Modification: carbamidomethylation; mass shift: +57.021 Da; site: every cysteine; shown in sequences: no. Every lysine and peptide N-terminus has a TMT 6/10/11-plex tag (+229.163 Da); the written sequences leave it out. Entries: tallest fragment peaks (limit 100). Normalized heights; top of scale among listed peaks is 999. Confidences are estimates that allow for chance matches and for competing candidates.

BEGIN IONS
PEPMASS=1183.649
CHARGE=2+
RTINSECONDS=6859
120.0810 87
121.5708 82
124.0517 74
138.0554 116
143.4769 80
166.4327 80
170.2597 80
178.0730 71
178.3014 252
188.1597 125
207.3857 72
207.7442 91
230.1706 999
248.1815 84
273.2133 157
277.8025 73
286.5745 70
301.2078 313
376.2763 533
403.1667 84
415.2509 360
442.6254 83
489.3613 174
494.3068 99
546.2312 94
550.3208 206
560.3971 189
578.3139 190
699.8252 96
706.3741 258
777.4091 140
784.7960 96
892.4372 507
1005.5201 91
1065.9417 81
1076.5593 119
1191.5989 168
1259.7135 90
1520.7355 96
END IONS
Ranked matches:
#1 ANYQADLANITCEIAIK (prob. 99%)
Chemical formula: C98[13C]8H174N24[15N]2O32S
Matched intensity: 65%
Protein match: Kinesin-like protein KIF21A (Kif21a, Q9QXL2)
Location: 643-659
Measured neutral mass: 2365.283 Da
Order not shown by the fragments: N9-I14
Annotation: 376.2763 (y1) | 489.3613 (y2) | 560.3971 (y3) | 301.2078 (b1) | 415.2509 (b2) | 578.3139 (b3) | 706.3741 (b4) | 777.4091 (b5) | 892.4372 (b6) | 1005.5201 (b7) | 1076.5593 (b8) | 273.2133 (a1) | 550.3208 (a3) | 403.1667 (int CEI) | 230.1706 (intact tag)

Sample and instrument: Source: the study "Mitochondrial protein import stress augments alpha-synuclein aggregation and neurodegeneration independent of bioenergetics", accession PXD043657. The origin of the sample is Mus musculus. Digestion protease: trypsin. Instrument = Orbitrap Fusion Lumos.